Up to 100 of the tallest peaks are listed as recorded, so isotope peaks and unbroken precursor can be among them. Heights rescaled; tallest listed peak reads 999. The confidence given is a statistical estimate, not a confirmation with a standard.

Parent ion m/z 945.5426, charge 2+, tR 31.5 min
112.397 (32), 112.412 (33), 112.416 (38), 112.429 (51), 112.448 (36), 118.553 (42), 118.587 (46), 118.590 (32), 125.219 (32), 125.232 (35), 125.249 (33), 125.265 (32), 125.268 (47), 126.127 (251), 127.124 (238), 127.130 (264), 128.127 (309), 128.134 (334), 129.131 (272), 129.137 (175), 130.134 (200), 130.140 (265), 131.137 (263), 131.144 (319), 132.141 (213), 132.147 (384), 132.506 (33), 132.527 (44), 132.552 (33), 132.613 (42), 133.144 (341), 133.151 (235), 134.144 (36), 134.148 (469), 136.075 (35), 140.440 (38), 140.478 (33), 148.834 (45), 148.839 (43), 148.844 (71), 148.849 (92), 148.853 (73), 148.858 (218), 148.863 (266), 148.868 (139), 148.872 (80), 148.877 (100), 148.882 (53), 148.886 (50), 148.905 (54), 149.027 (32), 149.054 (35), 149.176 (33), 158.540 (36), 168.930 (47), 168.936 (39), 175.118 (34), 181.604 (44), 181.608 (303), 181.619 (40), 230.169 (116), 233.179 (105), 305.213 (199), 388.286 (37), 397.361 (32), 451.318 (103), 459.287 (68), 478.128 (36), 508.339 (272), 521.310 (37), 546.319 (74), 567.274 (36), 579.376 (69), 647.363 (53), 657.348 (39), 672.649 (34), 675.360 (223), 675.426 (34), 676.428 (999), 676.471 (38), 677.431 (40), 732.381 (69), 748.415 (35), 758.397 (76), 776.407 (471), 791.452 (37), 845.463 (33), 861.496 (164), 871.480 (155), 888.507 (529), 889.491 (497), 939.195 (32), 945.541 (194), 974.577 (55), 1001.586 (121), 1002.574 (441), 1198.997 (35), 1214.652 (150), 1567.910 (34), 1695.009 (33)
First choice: [+304.2071]-PGSETIIPDPAGK[+304.2071] (high, 99%)
Molecular formula: C72[13C]14H142N16[15N]4O26; Calculated mass: 1889.0755 Da; Bonds covered: 11 of 12; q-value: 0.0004; Protein match: Peroxiredoxin-4 (PRDX4, Q13162); Species: Homo sapiens; Order not fixed by the main ion series: P1-G2
Peak assignments: 126.127 -> reporter, 127.124 -> reporter, 127.130 -> reporter, 128.127 -> reporter, 128.134 -> reporter, 129.131 -> reporter, 129.137 -> reporter, 130.134 -> reporter, 130.140 -> reporter, 131.137 -> reporter, 131.144 -> reporter, 132.141 -> reporter, 132.147 -> reporter, 133.144 -> reporter, 133.151 -> reporter, 134.144 -> reporter, 134.148 -> reporter, 305.213 -> tag ion, 451.318 -> y1, 459.287 -> b2, 508.339 -> y2, 546.319 -> b3, 579.376 -> y3, 647.363 -> a4, 657.348 -> b4-H2O, 675.360 -> b4, 676.428 -> y4, 677.431 -> y4 isotope, 748.415 -> a5, 758.397 -> b5-H2O, 776.407 -> b5, 791.452 -> y5, 861.496 -> a6, 871.480 -> b6-H2O, 888.507 -> y6, 889.491 -> b6, 945.541 -> p++, 974.577 -> a7, 1001.586 -> y7, 1002.574 -> b7, 1214.652 -> b9

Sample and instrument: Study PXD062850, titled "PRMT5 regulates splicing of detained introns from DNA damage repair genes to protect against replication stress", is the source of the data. Species sampled: Homo sapiens. The sample: material: Merkel cell carcinoma cells. Protein digestion was performed with trypsin. For these measurements the instrument was Orbitrap Eclipse and fragmentation was done by HCD.